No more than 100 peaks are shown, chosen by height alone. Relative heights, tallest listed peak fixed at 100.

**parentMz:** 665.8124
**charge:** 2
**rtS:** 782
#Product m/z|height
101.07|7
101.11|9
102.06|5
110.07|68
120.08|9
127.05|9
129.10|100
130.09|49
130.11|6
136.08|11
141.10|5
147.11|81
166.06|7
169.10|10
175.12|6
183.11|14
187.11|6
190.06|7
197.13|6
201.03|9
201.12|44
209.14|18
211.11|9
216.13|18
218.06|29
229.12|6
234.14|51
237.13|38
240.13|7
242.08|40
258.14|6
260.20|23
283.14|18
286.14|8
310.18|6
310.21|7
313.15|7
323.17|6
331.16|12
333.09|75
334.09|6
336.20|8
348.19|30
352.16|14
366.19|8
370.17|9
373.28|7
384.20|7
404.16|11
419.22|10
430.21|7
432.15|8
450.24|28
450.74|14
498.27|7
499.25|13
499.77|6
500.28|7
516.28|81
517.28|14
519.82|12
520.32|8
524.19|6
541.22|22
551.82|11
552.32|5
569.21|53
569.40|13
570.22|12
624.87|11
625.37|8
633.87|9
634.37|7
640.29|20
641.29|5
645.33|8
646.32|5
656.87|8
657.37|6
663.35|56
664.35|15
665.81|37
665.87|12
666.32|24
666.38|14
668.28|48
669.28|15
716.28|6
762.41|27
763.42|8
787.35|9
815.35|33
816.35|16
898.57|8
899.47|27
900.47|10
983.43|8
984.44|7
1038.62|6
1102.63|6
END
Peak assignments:
147.11 → y1 +K
234.14 → y2 +S
348.19 → y3 +N
419.22 → y4 +A
516.28 → y5 +P
663.35 → y6 +F
762.41 → y7 +V
899.47 → y8 +H
450.24 → y8^2
499.77 → y9^2 +V
218.06 → b2 +GC[+57.0215]
333.09 → b3 +D
432.15 → b4 +V
569.21 → b5 +H
668.28 → b6 +V
815.35 → b7 +F
983.43 → b9 +PA
129.10 → y1-H2O
130.09 → y1-NH3
216.13 → y2-H2O
331.16 → y3-NH3
498.27 → y5-H2O
499.25 → y5-NH3
645.33 → y6-H2O
646.32 → y6-NH3
323.17 → y6-H2O^2
190.06 → a2
404.16 → a4
541.22 → a5
640.29 → a6
787.35 → a7
665.81 → precursor^2
141.10 → internal PA-CO
169.10 → internal PA
209.14 → internal VH-CO
237.13 → internal VH
283.14 → internal PAN
336.20 → internal VHV
352.16 → internal DVH
370.17 → internal PANS
384.20 → internal HVF
430.21 → internal FPAN
101.11 → imm(K)
110.07 → imm(H)
120.08 → imm(F)
130.11 → y1-H2O M+1
334.09 → b3 M+1
450.74 → y8^2 M+1
517.28 → y5 M+1
570.22 → b5 M+1
641.29 → a6 M+1
664.35 → y6 M+1
666.32 → precursor^2 M+1
669.28 → b6 M+1
763.42 → y7 M+1
816.35 → b7 M+1
900.47 → y8 M+1
984.44 → b9 M+1
Sequences that fit:
* GC[+57.0215]DVHVFPANSK [0.99]
Chemical formula: C57H87N17O18S
Precursor mass error: -2.5 ppm
Explained intensity: 76%
Bond coverage: 10 of 11
Protein match: Carbamoyl phosphate synthase small chain (carA, A3DE05)
Protein positions: 191-202
Species: Acetivibrio thermocellus
Measured neutral mass: 1329.610 Da
Residues the ladder does not order: G1-C2

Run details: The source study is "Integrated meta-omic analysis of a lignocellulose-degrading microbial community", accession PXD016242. The sample: organism: SEM1b microbial consortium (Ruminiclostridium thermocellum, Coprothermobacter proteolyticus, Methanothermobacter thermautotrophicus and others); material: cells from culture; medium: spruce cellulose medium; time: 13 h. The digesting enzyme was trypsin. The instrument was Q Exactive, and the fragmentation method was HCD.